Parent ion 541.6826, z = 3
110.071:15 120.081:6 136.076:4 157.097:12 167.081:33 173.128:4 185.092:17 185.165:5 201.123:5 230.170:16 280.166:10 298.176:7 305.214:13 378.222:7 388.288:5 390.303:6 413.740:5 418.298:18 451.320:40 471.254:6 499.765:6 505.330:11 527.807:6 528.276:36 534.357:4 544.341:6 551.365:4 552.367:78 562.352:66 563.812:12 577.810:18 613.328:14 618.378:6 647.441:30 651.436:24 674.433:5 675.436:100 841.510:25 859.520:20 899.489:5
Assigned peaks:
ion	m/z
y1 +K[TMTpro]	451.320
y2 +T	552.367
y3 +V	651.436
b1 +[TMTpro]-L	418.298
b2 +S	505.330
b3 +G	562.352
b4 +L	675.436
b6 +PS	859.520
b3-H2O	544.341
b6-H2O	841.510
a1	390.303
a3	534.357
a4	647.441
internal-PS-CO	157.097
internal-PS-H2O	167.081
internal-SL-CO	173.128
internal-PS	185.092
internal-SL	201.123
internal-LPS-H2O	280.166
internal-LPS	298.176
intact tag	305.214
Suggested sequence: [TMTpro]-LSGLPSLVTK[TMTpro]
Match probability: 0.99
Next best: none close
Monoisotopic mass: 1622.0264 Da | Mass error: -0.3 ppm | Share of listed intensity explained: 74% | Taxon: Homo sapiens | Observed mass: 1622.026 Da

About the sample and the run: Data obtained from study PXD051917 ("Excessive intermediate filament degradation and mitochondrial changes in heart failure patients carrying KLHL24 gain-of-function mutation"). Taxon: Homo sapiens. Cleaved with trypsin. Acquisition details: instrument Orbitrap Exploris 480, fragmentation HCD.